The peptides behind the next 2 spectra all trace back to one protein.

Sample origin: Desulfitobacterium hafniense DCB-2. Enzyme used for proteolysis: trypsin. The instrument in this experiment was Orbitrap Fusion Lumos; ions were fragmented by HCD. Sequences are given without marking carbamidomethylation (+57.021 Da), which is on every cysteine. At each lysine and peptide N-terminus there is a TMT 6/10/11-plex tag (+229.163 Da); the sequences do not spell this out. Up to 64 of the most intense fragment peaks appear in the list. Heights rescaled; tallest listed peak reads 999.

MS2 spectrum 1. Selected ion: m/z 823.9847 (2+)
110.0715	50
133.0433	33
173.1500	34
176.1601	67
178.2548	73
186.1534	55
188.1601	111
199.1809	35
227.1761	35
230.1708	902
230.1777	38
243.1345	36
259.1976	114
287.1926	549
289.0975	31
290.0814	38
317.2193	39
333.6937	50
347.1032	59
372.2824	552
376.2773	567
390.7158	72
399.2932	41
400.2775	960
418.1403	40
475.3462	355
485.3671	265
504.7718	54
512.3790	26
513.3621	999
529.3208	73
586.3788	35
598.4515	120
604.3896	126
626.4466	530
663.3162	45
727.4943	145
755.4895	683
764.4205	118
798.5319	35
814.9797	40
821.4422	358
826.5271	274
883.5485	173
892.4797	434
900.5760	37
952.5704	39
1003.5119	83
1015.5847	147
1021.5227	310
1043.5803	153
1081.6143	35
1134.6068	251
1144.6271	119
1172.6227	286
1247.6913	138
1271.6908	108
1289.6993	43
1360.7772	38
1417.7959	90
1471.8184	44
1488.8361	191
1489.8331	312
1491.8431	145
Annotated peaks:
ion	m/z
y1 +K	376.2773
y2 +V	475.3462
y3 +E	604.3896
y4 +C	764.4205
y5 +G	821.4422
y6 +A	892.4797
y7 +E	1021.5227
y8 +L	1134.6068
y9 +L	1247.6913
y10 +L	1360.7772
b1 +G	287.1926
b2 +L	400.2775
b3 +L	513.3621
b4 +L	626.4466
b5 +E	755.4895
b6 +A	826.5271
b7 +G	883.5485
b8 +C	1043.5803
b9 +E	1172.6227
b10 +V	1271.6908
y3-H2O	586.3788
y7-H2O	1003.5119
a1	259.1976
a2	372.2824
a3	485.3671
a4	598.4515
a5	727.4943
a6	798.5319
a8	1015.5847
a9	1144.6271
p-H2O++	814.9797
internal LL-CO	199.1809
internal LL	227.1761
internal LE	243.1345
internal AGC	289.0975
internal CE	290.0814
internal GCE	347.1032
internal EAGC	418.1403
imm. C(cam)	133.0433
whole tag	230.1708
Plausible peptides:
- GLLLEAGCEVK, probability 99%

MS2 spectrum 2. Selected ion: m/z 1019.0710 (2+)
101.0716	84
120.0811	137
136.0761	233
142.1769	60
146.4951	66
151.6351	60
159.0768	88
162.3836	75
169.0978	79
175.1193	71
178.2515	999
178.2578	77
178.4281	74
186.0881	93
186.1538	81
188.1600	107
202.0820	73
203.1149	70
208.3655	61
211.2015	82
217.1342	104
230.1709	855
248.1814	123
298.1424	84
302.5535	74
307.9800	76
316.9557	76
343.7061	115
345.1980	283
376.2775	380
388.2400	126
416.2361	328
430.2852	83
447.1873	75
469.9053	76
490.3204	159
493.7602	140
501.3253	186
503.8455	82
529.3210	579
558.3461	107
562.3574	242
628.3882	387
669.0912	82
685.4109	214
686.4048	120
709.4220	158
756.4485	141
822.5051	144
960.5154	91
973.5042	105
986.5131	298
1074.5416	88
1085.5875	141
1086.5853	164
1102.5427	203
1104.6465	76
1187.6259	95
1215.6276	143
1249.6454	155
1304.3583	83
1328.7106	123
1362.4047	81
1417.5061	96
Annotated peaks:
ion	m/z
y1 +K	376.2775
y2 +W	562.3574
y3 +F	709.4220
y4 +L	822.5051
b1 +D	345.1980
b2 +A	416.2361
b3 +L	529.3210
b4 +V	628.3882
b5 +G	685.4109
b6 +A	756.4485
b8 +GC	973.5042
b9 +E	1102.5427
b10 +L	1215.6276
b11 +L	1328.7106
a2	388.2400
a3	501.3253
a9	1074.5416
a10	1187.6259
internal GAG	186.0881
imm. F	120.0811
whole tag	230.1709
Plausible peptides:
- DALVGAGCELLFWK, probability 99%
Probably mixed in: SLQQANDVYVFGLQGVVSDTLVNK/3 at m/z 1018.23, with b2 430.2852, y2 490.3204, b3 558.3461, b4 686.4048, b7 986.5131, b8 1085.5875, y8 1104.6465

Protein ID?
Molybdopterin molybdenumtransferase (Dhaf_4098, B8FTL5).

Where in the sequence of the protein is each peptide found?
GLLLEAGCEVK (208-218), DALVGAGCELLFWK (259-272).

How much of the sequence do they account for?
The protein has 404 residues and they cover 25 of them (6%).